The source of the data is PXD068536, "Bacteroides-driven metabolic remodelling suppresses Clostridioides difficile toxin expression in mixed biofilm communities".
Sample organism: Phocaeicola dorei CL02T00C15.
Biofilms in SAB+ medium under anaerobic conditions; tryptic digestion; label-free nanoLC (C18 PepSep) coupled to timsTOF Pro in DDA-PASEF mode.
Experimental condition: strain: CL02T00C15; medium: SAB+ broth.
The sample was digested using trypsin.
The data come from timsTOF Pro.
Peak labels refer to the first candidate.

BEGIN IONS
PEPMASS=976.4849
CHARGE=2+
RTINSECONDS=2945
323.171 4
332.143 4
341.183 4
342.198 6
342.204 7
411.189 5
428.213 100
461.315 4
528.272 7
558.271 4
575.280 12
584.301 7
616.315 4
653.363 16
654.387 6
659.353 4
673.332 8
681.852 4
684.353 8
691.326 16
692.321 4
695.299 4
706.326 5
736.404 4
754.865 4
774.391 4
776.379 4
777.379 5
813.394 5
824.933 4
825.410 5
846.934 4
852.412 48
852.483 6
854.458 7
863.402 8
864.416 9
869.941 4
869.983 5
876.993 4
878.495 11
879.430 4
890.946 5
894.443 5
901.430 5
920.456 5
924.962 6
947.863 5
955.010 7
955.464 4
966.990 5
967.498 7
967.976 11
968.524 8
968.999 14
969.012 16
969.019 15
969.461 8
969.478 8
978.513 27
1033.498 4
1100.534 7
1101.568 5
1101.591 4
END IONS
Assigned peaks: 863.402 is y15++, 342.204 is b3 +LLD, 528.272 is b5 +EG, 691.326 is b6 +Y, 673.332 is b6-H2O, 967.498 is precursor-H2O++, 967.976 is precursor-NH3++
Putative peptide: LLDEGYTQDDWGVTLVK
Conf.: 90%
Modifications: none
Theoretical neutral mass: 1950.9575 Da
Error: -1.1 ppm